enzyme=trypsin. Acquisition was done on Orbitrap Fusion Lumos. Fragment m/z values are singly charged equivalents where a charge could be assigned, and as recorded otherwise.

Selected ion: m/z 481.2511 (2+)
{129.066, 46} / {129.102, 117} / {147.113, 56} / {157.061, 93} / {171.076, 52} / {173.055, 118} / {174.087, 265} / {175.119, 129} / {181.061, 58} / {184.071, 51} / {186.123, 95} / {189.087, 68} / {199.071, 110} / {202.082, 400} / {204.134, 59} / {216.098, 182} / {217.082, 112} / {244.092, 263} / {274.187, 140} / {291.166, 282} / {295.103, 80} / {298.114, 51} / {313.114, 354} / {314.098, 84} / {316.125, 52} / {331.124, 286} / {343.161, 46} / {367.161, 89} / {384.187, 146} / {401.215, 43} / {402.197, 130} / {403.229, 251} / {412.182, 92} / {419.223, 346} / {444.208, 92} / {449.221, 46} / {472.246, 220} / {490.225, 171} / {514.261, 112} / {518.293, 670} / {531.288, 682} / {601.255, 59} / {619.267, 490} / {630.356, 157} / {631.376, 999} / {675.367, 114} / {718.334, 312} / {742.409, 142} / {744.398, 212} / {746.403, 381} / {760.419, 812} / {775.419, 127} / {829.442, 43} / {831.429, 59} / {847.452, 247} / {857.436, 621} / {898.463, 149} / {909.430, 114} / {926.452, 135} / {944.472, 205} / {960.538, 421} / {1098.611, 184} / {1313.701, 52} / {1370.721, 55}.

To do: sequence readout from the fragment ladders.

Precursor m/z 481.2511, charge 2+, neutral mass 960.488 Da.

y series, read from the C-terminus, starting from water plus a proton (19.018):
y1 147.113: +128.095 = K
y2 204.134: +57.021 = G
y3 291.166: +87.032 = S
y4 419.223: +128.057 = Q
y5 518.293: +99.070 = V
y6 631.376: +113.083 = L/I
y7 760.419: +129.043 = E
y8 847.452: +87.033 = S
Remainder from the last y ion to MH+: 114.04 = N

b series from the N-terminal end, starting value H+ (1.007):
b2 202.082: +201.075 = a gap consistent with N + S
b3 331.124: +129.042 = E
b4 444.208: +113.084 = L/I

The matched peptide is NSELVQSGK, calculated mass 960.488 Da. Note that the steps do not separate L from I.

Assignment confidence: 0.99
Ion assignments:
- 631.376: y6
- 760.419: y7
- 518.293: y5
- 202.082: b2
- 313.114: b3-H2O
- 419.223: y4
- 331.124: b3
- 291.166: y3
- 174.087: a2
- 847.452: y8
- 472.246: precursor-H2O²⁺
- 216.098: int QS
- 742.409: y7-H2O
- 402.197: y4-NH3
- 129.102: y1-H2O
- 217.082: int SE
- 199.071: int SE-H2O
- 186.123: y2-H2O
- 444.208: b4
- 314.098: b3-NH3
- 189.087: int SE-CO
- 204.134: y2
- 147.113: y1
- 184.071: b2-H2O
- 401.215: y4-H2O
- 829.442: y8-H2O